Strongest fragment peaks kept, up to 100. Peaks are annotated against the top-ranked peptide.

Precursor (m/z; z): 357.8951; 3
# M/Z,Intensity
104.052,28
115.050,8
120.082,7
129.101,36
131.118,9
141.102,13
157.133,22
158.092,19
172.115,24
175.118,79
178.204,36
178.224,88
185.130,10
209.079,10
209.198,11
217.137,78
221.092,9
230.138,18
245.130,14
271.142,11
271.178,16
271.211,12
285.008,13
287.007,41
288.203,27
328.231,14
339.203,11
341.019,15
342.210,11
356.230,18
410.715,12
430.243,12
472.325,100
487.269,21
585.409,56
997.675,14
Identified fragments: {"175.118": "y1 +R", "288.203": "y2 +L", "472.325": "y4 +LA", "585.409": "y5 +L", "245.130": "b2 +ML", "487.269": "b3 +K(gg)", "158.092": "y1-NH3", "271.178": "y2-NH3", "342.210": "y3-NH3", "217.137": "a2", "328.231": "int. LK(gg)-CO", "356.230": "int. LK(gg)", "104.052": "Imm-M"}
Putative peptide: MLK(gg)LLALR (near certain, 99%)
Molecular formula: C48H90N14O11S
Calculated monoisotopic mass: 1070.6634 Da
Share of listed intensity explained: 52%
Bond coverage: 5 of 7
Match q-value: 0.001
Protein match: Uncharacterized protein C15orf39 (C15orf39, Q6ZRI6)
Location: 896-903
Organism: Homo sapiens
Stretches of unproven order: M1-L2, L5-A6

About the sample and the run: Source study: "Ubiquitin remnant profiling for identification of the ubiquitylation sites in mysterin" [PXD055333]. Sample from Homo sapiens. The sample: strain: HEK293T; material: cells; genotype: mysterin wild type overexpression; extract: K-ε-GG ubiquitin remnant peptide enrichment. Digestion enzyme: trypsin. The spectra come from Orbitrap Fusion Lumos, and fragmentation was by HCD.